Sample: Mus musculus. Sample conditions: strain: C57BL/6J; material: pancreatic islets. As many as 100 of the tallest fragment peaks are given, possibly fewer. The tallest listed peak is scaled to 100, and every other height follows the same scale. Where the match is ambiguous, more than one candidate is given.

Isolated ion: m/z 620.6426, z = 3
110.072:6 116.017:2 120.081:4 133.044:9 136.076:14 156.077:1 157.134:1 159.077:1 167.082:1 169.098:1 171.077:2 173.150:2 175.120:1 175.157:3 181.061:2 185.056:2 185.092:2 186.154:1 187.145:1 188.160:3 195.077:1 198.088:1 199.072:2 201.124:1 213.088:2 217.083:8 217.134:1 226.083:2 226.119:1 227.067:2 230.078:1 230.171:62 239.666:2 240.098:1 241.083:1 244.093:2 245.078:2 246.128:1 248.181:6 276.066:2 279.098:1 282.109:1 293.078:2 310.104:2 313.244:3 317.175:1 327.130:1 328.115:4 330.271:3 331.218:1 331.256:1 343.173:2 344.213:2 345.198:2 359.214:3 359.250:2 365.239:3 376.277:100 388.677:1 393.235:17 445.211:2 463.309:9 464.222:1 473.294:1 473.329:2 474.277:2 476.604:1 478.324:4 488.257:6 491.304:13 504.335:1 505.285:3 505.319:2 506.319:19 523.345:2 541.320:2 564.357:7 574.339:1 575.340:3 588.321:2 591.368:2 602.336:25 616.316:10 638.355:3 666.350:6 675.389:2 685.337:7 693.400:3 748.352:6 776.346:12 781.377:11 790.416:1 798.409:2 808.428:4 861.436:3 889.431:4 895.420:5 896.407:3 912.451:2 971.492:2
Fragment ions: y_1 +K(tmt) at 376.277 | y_2 +S at 463.309 | y_3 +T at 564.357 | y_4 +E at 693.400 | y_5 +N(deam) at 808.428 | y_6 +Y at 971.492 | b_1 +(tmt)-E at 359.214 | b_2 +E at 488.257 | b_3 +Q at 616.316 | b_4 +C(cam) at 776.346 | b_5 +L at 889.431 | y_1-17 at 359.250 | y_4-18 at 675.389 | y_5-18 at 790.416 | a_1 at 331.218 | a_3 at 588.321 | a_4 at 748.352 | a_5 at 861.436 | imm. C(cam) at 133.044 | imm. Y at 136.076 | cleaved tag at 230.171
Interpretation: (tmt)-EEQC(cam)LYN(deam)ETSK(tmt)
Est. probability: 99%
Monoisotopic mass: 1858.9024 Da
Error: +1.9 ppm
Explained intensity: 51%
Source protein: Mucin-4 (Muc4, Q8JZM8)
Protein positions: 3096-3106
Organism: Mus musculus
Stretches of unproven order: none